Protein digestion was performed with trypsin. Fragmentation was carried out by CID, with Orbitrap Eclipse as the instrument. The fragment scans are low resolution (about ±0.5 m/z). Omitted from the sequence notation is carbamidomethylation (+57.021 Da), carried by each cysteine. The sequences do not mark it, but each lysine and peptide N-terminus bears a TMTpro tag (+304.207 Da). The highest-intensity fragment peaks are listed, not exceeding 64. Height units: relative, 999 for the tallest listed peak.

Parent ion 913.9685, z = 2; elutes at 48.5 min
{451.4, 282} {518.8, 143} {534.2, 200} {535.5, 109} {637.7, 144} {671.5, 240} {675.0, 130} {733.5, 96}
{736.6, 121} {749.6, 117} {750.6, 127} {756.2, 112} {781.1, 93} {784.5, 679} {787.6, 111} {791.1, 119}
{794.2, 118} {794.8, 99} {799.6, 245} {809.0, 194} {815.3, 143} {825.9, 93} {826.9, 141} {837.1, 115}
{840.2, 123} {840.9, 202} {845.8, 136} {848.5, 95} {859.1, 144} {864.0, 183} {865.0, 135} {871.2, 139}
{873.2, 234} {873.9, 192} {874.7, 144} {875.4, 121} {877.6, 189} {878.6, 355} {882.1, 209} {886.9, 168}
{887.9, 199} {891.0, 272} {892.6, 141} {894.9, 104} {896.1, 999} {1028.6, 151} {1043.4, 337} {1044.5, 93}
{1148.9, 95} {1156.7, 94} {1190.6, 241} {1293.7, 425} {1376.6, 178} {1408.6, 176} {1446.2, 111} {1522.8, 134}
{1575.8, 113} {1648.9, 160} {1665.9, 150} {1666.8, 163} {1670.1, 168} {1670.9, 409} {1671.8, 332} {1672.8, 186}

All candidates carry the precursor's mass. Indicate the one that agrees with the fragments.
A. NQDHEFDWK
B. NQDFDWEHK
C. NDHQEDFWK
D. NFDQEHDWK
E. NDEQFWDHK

C.

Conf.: very strong, 99%
Peak annotations:
451.4 y(1)
534.2 b(2)
637.7 y(2)
671.5 b(3)
784.5 y(3)
799.6 b(4)
1028.6 y(5)
1043.4 b(6)
1044.5 b(6) 13C
1156.7 y(6)
1190.6 b(7)
1293.7 y(7)
1376.6 b(8)
1408.6 y(8)